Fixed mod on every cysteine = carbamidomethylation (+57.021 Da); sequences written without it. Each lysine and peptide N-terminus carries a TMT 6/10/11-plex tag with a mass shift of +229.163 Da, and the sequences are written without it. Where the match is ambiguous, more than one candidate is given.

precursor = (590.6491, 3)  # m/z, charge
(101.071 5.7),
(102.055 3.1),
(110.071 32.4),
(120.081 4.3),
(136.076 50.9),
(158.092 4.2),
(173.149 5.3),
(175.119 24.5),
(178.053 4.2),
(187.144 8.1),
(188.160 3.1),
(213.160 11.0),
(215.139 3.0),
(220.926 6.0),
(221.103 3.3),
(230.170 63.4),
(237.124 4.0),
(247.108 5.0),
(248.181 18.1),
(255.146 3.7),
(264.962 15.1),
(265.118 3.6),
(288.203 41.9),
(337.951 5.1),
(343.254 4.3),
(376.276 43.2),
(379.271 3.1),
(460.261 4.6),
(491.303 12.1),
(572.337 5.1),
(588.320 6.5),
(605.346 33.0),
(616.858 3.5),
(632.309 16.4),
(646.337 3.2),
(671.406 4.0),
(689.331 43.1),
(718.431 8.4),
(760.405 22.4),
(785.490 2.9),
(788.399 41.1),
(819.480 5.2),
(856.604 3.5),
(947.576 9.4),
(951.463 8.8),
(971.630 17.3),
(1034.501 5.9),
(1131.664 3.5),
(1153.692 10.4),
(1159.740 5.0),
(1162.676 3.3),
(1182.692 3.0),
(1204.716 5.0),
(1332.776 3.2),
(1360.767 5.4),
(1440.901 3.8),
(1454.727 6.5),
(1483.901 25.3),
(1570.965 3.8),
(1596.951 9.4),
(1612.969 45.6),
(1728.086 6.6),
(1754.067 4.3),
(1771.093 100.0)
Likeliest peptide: TEGDGVYTLNDK
Reliability: high, 99%
Other possibilities: n/a
Modified residues: only the fixed ones
Error: +0.3 ppm
Matched intensity: 42%
Backbone bonds with an ion: 9 of 11
Neutral mass: 1768.925 Da
Residues whose order the peaks leave open: T1-E2, G3-D4
Fragment ions: 230.170 (intact tag), 136.076 (immonium Y), 376.276 (y1+), 689.331 (b5+), 788.399 (b6+), 605.346 (y3+), 760.405 (a6+), 632.309 (b4+), 491.303 (y2+), 951.463 (b7+), 718.431 (y4+), 588.320 (y3-NH3+), 1034.501 (b8-H2O+), 819.480 (y5+), 460.261 (b2+), 102.055 (immonium E)

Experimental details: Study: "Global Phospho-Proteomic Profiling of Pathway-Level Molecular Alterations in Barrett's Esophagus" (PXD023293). The sample derives from Homo sapiens. Sample conditions: material: esophageal biopsy; multiplexed: Barrett's esophagus, paired adjacent normal and non-Barrett's control biopsies. Digest: trypsin. The data come from Q Exactive HF-X. Peaks come from MaxQuant's processed lists, in which most multiply charged fragments are given as 1+.